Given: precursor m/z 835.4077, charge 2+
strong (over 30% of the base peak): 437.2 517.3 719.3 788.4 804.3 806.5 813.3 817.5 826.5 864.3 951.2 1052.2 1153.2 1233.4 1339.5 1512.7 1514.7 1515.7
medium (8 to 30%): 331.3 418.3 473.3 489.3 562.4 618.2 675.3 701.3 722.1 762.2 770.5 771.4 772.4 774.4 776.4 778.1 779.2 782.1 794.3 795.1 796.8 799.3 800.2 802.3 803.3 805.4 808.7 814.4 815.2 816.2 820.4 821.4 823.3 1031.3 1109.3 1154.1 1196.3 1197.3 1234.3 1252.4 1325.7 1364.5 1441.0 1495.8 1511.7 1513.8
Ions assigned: 331.3 b1+, 418.3 b2+, 437.2 y3+, 489.3 a3+, 517.3 b3+, 618.2 b4+, 701.3 b5-H2O+, 719.3 b5+, 788.4 b6-H2O+, 806.5 b6+, 826.5 precursor-H2O++, 864.3 y7+, 951.2 y8+, 1031.3 b8+, 1052.2 y9+, 1153.2 y10+, 1154.1 y10+ 13C, 1233.4 b10+, 1234.3 b10+ 13C, 1252.4 y11+, 1339.5 y12+, 1364.5 b11+, 1495.8 b12+
Peptide candidates:
1. (tmt)-TSVTTSPQSDMMR: 99%
Calculated monoisotopic mass: 1668.8014 Da
Precursor mass error: -0.3 ppm
Bond coverage: 10 of 12
Protein's organism: Homo sapiens
Residues the ladder does not order: P7-Q8, S9-D10

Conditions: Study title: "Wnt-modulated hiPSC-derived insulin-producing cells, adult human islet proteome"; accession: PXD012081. Sample species: Homo sapiens. Sample details: run type: fraction series; material: hiPSC-derived pancreatic endocrine cells and adult pancreatic islets (mixed in TMT pool); extract: basic pH reversed-phase peptide fraction. Enzymatic digestion was performed using trypsin. Acquisition: CID on Orbitrap Fusion. Expect fragment mass errors of up to 0.5 m/z.